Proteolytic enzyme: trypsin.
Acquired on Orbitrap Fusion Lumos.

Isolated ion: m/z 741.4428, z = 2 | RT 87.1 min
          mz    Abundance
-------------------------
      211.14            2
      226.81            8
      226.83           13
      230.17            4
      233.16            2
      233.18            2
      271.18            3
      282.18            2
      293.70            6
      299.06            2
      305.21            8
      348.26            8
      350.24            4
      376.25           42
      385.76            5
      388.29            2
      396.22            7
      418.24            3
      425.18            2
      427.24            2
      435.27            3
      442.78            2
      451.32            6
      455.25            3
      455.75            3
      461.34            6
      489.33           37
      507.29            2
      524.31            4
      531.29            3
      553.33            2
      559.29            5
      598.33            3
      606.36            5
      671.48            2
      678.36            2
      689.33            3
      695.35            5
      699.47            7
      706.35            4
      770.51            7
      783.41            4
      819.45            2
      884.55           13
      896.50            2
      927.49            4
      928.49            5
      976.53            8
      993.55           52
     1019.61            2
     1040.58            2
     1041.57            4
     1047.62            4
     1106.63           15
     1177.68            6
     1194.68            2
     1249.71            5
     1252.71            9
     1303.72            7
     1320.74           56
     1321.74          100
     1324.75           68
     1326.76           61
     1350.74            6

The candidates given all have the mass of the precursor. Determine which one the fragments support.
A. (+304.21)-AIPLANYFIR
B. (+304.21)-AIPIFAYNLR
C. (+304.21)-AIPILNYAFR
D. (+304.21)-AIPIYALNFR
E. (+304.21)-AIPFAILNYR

The peptide is (+304.21)-AIPLANYFIR (A). Matching b and y ions: 13 for A, 8 for B, 7 for C, 7 for D and 5 for E.

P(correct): 0.99
Peak assignments:
ion	m/z
y2-NH3+	271.18
int. PLA	282.18
whole tag	305.21
a1+	348.26
b1+	376.25
int. PLAN	396.22
y3-NH3+	418.24
int. NYF	425.18
y3+	435.27
a2+	461.34
b2+	489.33
int. PLANY	559.29
y4+	598.33
a4+	671.48
y5-NH3+	695.35
b4+	699.47
b5+	770.51
y6+	783.41
b6+	884.55
y7+	896.50
y8-NH3+	976.53
y8+	993.55
a7+	1019.61
b7+	1047.62
y9+	1106.63
b8+	1194.68